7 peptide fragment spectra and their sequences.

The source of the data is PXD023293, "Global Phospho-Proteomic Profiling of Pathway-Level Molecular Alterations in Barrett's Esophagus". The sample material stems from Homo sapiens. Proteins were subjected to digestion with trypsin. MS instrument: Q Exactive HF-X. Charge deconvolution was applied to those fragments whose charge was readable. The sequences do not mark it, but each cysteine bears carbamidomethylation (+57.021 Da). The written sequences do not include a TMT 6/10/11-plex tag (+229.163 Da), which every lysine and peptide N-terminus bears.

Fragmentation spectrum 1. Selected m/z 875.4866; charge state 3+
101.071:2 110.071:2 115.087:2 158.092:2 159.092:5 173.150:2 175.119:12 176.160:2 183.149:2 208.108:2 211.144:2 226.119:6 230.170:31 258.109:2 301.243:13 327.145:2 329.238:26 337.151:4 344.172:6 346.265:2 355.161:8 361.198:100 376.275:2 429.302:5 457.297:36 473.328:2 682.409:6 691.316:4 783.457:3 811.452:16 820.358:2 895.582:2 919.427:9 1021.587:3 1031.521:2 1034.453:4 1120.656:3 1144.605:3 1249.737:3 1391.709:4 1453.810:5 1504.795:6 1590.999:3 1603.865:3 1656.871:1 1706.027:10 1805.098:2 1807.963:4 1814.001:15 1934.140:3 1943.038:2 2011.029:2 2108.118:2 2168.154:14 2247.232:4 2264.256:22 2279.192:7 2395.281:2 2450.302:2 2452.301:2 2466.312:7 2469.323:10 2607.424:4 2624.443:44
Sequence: VQPQEPLVLKDVENTDWR, 0.99
Modified residues: only the fixed ones | Explained intensity: 87%
Fragment annotation:
101.071 2 Q immonium
110.071 2 ?
115.087 2 ?
158.092 2 y1-NH3
159.092 5 W immonium
173.150 2 ?
175.119 12 y1
176.160 2 ?
183.149 2 internal-PL-CO
208.108 2 ?
211.144 2 internal-PL
226.119 6 internal-QP
230.170 31 whole tag
258.109 2 internal-QE
301.243 13 a1
327.145 2 ?
329.238 26 b1
337.151 4 internal-PQE-H2O
344.172 6 y2-NH3
346.265 2 ?
355.161 8 internal-PQE
361.198 100 y2
376.275 2 ?
429.302 5 a2
457.297 36 b2
473.328 2 ?
682.409 6 b4
691.316 4 y5
783.457 3 a5
811.452 16 b5
820.358 2 y6
895.582 2 internal-PLVLKD
919.427 9 y7
1021.587 3 b7
1031.521 2 ?
1034.453 4 y8
1120.656 3 b8
1144.605 3 ?
1249.737 3 ?
1391.709 4 y9
1453.810 5 ?
1504.795 6 y10
1590.999 3 b10
1603.865 3 y11
1656.871 1 ?
1706.027 10 b11
1805.098 2 b12
1807.963 4 ?
1814.001 15 y13
1934.140 3 b13
1943.038 2 y14
2011.029 2 ?
2108.118 2 ?
2168.154 14 y16
2247.232 4 b16-NH3
2264.256 22 b16
2279.192 7 y17-NH3
2395.281 2 ?
2450.302 2 ?
2452.301 2 ?
2466.312 7 ?
2469.323 10 ?
2607.424 4 ?
2624.443 44 precursor

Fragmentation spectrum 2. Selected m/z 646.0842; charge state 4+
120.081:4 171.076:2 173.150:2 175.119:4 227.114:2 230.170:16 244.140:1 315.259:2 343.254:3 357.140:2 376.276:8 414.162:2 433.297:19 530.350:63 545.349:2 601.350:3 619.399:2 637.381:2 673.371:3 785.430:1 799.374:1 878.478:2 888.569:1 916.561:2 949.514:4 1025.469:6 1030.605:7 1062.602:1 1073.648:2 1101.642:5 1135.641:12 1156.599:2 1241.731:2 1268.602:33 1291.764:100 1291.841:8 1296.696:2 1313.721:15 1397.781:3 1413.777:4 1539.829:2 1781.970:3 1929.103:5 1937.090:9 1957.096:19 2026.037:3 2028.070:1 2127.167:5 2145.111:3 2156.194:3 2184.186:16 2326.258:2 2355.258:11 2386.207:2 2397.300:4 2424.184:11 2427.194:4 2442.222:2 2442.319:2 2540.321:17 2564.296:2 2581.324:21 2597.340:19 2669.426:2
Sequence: SKNQNAPDSRPEENFFSR, 0.90
Modified residues: only the fixed ones | Explained intensity: 24%
Fragment annotation:
120.081 4 F immonium
171.076 2 ?
173.150 2 ?
175.119 4 y1
227.114 2 ?
230.170 16 whole tag
244.140 1 y2-H2O
315.259 2 ?
343.254 3 ?
357.140 2 ?
376.276 8 ?
414.162 2 ?
433.297 19 ?
530.350 63 ?
545.349 2 ?
601.350 3 ?
619.399 2 ?
637.381 2 ?
673.371 3 ?
785.430 1 ?
799.374 1 y6
878.478 2 ?
888.569 1 a4
916.561 2 b4
949.514 4 ?
1025.469 6 y8
1030.605 7 b5
1062.602 1 ?
1073.648 2 a6
1101.642 5 b6
1135.641 12 ?
1156.599 2 ?
1241.731 2 ?
1268.602 33 y10
1291.764 100 ?
1291.841 8 ?
1296.696 2 b8-NH3
1313.721 15 b8
1397.781 3 ?
1413.777 4 ?
1539.829 2 b10-NH3
1781.970 3 ?
1929.103 5 ?
1937.090 9 ?
1957.096 19 ?
2026.037 3 b14
2028.070 1 ?
2127.167 5 ?
2145.111 3 ?
2156.194 3 ?
2184.186 16 ?
2326.258 2 ?
2355.258 11 ?
2386.207 2 ?
2397.300 4 ?
2424.184 11 ?
2427.194 4 ?
2442.222 2 ?
2442.319 2 ?
2540.321 17 ?
2564.296 2 ?
2581.324 21 precursor
2597.340 19 ?
2669.426 2 ?

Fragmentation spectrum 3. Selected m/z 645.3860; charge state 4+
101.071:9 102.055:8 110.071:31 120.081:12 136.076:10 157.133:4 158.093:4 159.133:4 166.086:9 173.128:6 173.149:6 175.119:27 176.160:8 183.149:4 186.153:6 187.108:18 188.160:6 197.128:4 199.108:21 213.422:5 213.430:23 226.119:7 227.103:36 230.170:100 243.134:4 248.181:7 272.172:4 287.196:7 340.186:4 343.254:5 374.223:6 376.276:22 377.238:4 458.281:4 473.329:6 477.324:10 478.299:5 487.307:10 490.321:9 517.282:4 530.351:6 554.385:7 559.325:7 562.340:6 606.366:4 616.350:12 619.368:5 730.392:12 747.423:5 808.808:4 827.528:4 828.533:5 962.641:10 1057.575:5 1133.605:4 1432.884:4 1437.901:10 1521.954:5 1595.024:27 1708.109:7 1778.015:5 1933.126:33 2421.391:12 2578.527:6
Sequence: GSLENVLDSKDKTQK, 0.90
Modified residues: only the fixed ones | Explained intensity: 30%
Fragment annotation:
101.071 9 Q immonium
102.055 8 E immonium
110.071 31 ?
120.081 12 ?
136.076 10 ?
157.133 4 ?
158.093 4 ?
159.133 4 ?
166.086 9 ?
173.128 6 ?
173.149 6 ?
175.119 27 ?
176.160 8 ?
183.149 4 ?
186.153 6 ?
187.108 18 ?
188.160 6 ?
197.128 4 ?
199.108 21 ?
213.422 5 ?
213.430 23 ?
226.119 7 ?
227.103 36 ?
230.170 100 whole tag
243.134 4 ?
248.181 7 ?
272.172 4 ?
287.196 7 ?
340.186 4 ?
343.254 5 ?
374.223 6 b2
376.276 22 y1
377.238 4 ?
458.281 4 ?
473.329 6 ?
477.324 10 ?
478.299 5 ?
487.307 10 b3
490.321 9 ?
517.282 4 ?
530.351 6 ?
554.385 7 ?
559.325 7 ?
562.340 6 ?
606.366 4 ?
616.350 12 b4
619.368 5 ?
730.392 12 b5
747.423 5 ?
808.808 4 ?
827.528 4 ?
828.533 5 ?
962.641 10 y4
1057.575 5 b8
1133.605 4 ?
1432.884 4 ?
1437.901 10 ?
1521.954 5 y7
1595.024 27 ?
1708.109 7 ?
1778.015 5 ?
1933.126 33 ?
2421.391 12 ?
2578.527 6 precursor

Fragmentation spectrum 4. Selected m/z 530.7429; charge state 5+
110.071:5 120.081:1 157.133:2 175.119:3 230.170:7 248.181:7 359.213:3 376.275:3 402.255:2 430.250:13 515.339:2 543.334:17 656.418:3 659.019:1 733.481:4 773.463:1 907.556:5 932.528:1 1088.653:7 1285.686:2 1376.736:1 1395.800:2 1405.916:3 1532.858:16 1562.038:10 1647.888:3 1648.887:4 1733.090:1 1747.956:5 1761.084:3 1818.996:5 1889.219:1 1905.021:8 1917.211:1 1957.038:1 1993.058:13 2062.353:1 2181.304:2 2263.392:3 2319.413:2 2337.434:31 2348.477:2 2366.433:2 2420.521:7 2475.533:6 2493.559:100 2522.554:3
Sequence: AAMLKDNKKPFIK, 0.90
Modified residues: only the fixed ones | Explained intensity: 11%
Fragment annotation:
110.071 5 ?
120.081 1 F immonium
157.133 2 ?
175.119 3 ?
230.170 7 whole tag
248.181 7 ?
359.213 3 ?
376.275 3 y1
402.255 2 ?
430.250 13 ?
515.339 2 ?
543.334 17 ?
656.418 3 ?
659.019 1 ?
733.481 4 y4
773.463 1 ?
907.556 5 ?
932.528 1 ?
1088.653 7 b6
1285.686 2 ?
1376.736 1 ?
1395.800 2 ?
1405.916 3 ?
1532.858 16 ?
1562.038 10 y7
1647.888 3 ?
1648.887 4 ?
1733.090 1 ?
1747.956 5 ?
1761.084 3 ?
1818.996 5 ?
1889.219 1 a9
1905.021 8 ?
1917.211 1 b9
1957.038 1 ?
1993.058 13 ?
2062.353 1 ?
2181.304 2 ?
2263.392 3 ?
2319.413 2 ?
2337.434 31 ?
2348.477 2 ?
2366.433 2 ?
2420.521 7 ?
2475.533 6 ?
2493.559 100 ?
2522.554 3 ?

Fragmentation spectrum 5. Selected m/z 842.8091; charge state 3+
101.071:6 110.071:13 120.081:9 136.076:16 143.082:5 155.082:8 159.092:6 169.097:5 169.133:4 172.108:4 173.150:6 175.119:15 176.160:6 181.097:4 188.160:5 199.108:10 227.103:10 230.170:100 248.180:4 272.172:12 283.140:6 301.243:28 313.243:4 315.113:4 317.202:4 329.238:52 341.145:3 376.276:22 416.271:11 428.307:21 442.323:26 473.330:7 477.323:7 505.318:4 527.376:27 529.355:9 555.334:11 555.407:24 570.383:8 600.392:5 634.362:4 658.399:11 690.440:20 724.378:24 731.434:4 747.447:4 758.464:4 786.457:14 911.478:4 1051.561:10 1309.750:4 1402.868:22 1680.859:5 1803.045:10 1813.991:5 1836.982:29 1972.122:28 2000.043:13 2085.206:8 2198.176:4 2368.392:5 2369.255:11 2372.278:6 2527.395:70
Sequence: VVVYPSNQTLKDYLSWR, 0.90
Modified residues: only the fixed ones | Explained intensity: 44%
Fragment annotation:
101.071 6 Q immonium
110.071 13 ?
120.081 9 ?
136.076 16 Y immonium
143.082 5 ?
155.082 8 ?
159.092 6 W immonium
169.097 5 ?
169.133 4 ?
172.108 4 ?
173.150 6 ?
175.119 15 y1
176.160 6 ?
181.097 4 ?
188.160 5 ?
199.108 10 ?
227.103 10 ?
230.170 100 whole tag
248.180 4 ?
272.172 12 ?
283.140 6 ?
301.243 28 a1
313.243 4 ?
315.113 4 ?
317.202 4 ?
329.238 52 b1
341.145 3 ?
376.276 22 ?
416.271 11 ?
428.307 21 b2
442.323 26 ?
473.330 7 ?
477.323 7 ?
505.318 4 ?
527.376 27 b3
529.355 9 ?
555.334 11 ?
555.407 24 ?
570.383 8 ?
600.392 5 ?
634.362 4 ?
658.399 11 ?
690.440 20 b4
724.378 24 y5
731.434 4 ?
747.447 4 ?
758.464 4 ?
786.457 14 ?
911.478 4 ?
1051.561 10 ?
1309.750 4 y8
1402.868 22 ?
1680.859 5 ?
1803.045 10 b12
1813.991 5 ?
1836.982 29 y13
1972.122 28 ?
2000.043 13 y14
2085.206 8 ?
2198.176 4 y16
2368.392 5 ?
2369.255 11 ?
2372.278 6 ?
2527.395 70 ?

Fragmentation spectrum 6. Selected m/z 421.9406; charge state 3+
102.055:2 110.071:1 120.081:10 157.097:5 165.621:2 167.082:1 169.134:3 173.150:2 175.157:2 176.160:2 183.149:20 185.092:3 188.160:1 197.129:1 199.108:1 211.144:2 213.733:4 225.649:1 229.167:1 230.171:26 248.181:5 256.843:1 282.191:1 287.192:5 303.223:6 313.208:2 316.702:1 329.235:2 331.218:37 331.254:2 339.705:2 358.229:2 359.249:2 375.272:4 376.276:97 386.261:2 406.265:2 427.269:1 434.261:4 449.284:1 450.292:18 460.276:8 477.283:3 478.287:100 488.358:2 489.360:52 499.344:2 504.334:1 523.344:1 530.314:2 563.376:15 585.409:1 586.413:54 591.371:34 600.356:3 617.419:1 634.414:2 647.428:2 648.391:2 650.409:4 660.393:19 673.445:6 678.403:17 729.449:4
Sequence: TFISPIK, 0.99
Modified residues: only the fixed ones | Explained intensity: 86%
Fragment annotation:
102.055 2 ?
110.071 1 ?
120.081 10 F immonium
157.097 5 internal-SP-CO
165.621 2 ?
167.082 1 internal-SP-H2O
169.134 3 ?
173.150 2 ?
175.157 2 ?
176.160 2 ?
183.149 20 internal-PI-CO
185.092 3 internal-SP
188.160 1 ?
197.129 1 ?
199.108 1 ?
211.144 2 internal-PI
213.733 4 ?
225.649 1 ?
229.167 1 ?
230.171 26 whole tag
248.181 5 ?
256.843 1 ?
282.191 1 ?
287.192 5 ?
303.223 6 a1
313.208 2 ?
316.702 1 ?
329.235 2 ?
331.218 37 b1
331.254 2 ?
339.705 2 ?
358.229 2 ?
359.249 2 y1-NH3
375.272 4 ?
376.276 97 y1
386.261 2 ?
406.265 2 ?
427.269 1 ?
434.261 4 ?
449.284 1 ?
450.292 18 a2
460.276 8 b2-H2O
477.283 3 ?
478.287 100 b2
488.358 2 ?
489.360 52 y2
499.344 2 ?
504.334 1 ?
523.344 1 ?
530.314 2 ?
563.376 15 a3
585.409 1 ?
586.413 54 y3
591.371 34 b3
600.356 3 ?
617.419 1 ?
634.414 2 ?
647.428 2 ?
648.391 2 ?
650.409 4 a4
660.393 19 b4-H2O
673.445 6 y4
678.403 17 b4
729.449 4 ?

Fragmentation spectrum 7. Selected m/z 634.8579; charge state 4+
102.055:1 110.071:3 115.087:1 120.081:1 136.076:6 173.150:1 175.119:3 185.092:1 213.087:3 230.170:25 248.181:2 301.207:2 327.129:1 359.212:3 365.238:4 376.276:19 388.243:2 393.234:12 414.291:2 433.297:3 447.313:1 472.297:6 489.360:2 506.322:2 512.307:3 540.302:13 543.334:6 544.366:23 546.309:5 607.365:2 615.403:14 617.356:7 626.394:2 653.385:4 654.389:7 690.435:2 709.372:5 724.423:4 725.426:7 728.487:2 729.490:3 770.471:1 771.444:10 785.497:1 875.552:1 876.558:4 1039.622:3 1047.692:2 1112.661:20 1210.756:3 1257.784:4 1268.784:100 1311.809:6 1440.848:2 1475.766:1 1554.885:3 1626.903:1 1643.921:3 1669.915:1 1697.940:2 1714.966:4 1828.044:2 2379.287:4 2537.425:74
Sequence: ASSAYLAAAEDKDRLELVR, 0.90
Modified residues: only the fixed ones | Explained intensity: 15%
Fragment annotation:
102.055 1 E immonium
110.071 3 ?
115.087 1 ?
120.081 1 ?
136.076 6 Y immonium
173.150 1 ?
175.119 3 y1
185.092 1 ?
213.087 3 ?
230.170 25 whole tag
248.181 2 ?
301.207 2 b1
327.129 1 ?
359.212 3 ?
365.238 4 ?
376.276 19 ?
388.243 2 b2
393.234 12 ?
414.291 2 ?
433.297 3 ?
447.313 1 ?
472.297 6 ?
489.360 2 ?
506.322 2 ?
512.307 3 ?
540.302 13 ?
543.334 6 ?
544.366 23 ?
546.309 5 b4
607.365 2 ?
615.403 14 ?
617.356 7 ?
626.394 2 ?
653.385 4 ?
654.389 7 ?
690.435 2 ?
709.372 5 b5
724.423 4 ?
725.426 7 ?
728.487 2 ?
729.490 3 ?
770.471 1 ?
771.444 10 ?
785.497 1 y6
875.552 1 ?
876.558 4 ?
1039.622 3 ?
1047.692 2 ?
1112.661 20 ?
1210.756 3 ?
1257.784 4 y8
1268.784 100 ?
1311.809 6 ?
1440.848 2 ?
1475.766 1 ?
1554.885 3 y11-H2O
1626.903 1 y12-NH3
1643.921 3 y12
1669.915 1 ?
1697.940 2 y13-NH3
1714.966 4 y13
1828.044 2 y14
2379.287 4 ?
2537.425 74 ?